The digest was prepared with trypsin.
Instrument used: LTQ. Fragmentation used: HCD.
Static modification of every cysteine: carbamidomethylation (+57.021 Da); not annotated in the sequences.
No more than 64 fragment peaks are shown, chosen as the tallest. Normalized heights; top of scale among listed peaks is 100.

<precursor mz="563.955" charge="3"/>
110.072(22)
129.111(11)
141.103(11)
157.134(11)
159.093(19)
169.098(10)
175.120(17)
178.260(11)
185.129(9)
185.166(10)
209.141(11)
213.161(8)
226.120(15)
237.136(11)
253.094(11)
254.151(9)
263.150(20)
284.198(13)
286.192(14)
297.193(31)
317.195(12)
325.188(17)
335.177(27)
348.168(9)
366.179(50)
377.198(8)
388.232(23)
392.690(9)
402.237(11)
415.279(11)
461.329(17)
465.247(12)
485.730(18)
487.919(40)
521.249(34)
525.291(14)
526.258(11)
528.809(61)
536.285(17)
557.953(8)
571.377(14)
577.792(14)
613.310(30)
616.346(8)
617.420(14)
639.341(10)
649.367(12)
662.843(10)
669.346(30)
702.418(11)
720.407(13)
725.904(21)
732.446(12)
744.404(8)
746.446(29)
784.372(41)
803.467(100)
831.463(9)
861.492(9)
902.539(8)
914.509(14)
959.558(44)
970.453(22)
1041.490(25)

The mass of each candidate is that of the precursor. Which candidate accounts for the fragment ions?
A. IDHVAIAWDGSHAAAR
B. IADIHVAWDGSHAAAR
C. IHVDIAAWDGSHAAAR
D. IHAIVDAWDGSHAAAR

Option A. The b and y ion matches total 22 for A, 17 for B, 18 for C and 16 for D.

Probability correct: 99%
Fragment assignments: 366.179 is b3 | 784.372 is y8 | 487.919 is y14(3+) | 521.249 is y10(2+) | 669.346 is y7 | 613.310 is y12(2+) | 335.177 is y7(2+) | 1041.490 is y10 | 388.232 is y4 | 110.072 is imm(H) | 970.453 is y9 | 263.150 is y5(2+) | 159.093 is imm(W) | 485.730 is y9(2+) | 325.188 is b6(2+) | 536.285 is b5 | 175.120 is y1 | 577.792 is y11(2+) | 525.291 is y5 | 720.407 is b7 | 465.247 is b4 | 317.195 is y3 | 649.367 is b6 | 157.134 is int AI-CO | 209.141 is int HV-CO | 526.258 is y15(3+) | 253.094 is int DH | 237.136 is int HV | 662.843 is y13(2+) | 392.690 is y8(2+) | 348.168 is b3-H2O | 185.129 is int AI | 557.953 is precursor-H2O(3+)
Likely co-fragmented peptide: VIAVQSTGVPR/2 at m/z 563.84, with 213.161 is b2 | 284.198 is b3 | 616.346 is y6 | 744.404 is y7 | 914.509 is y9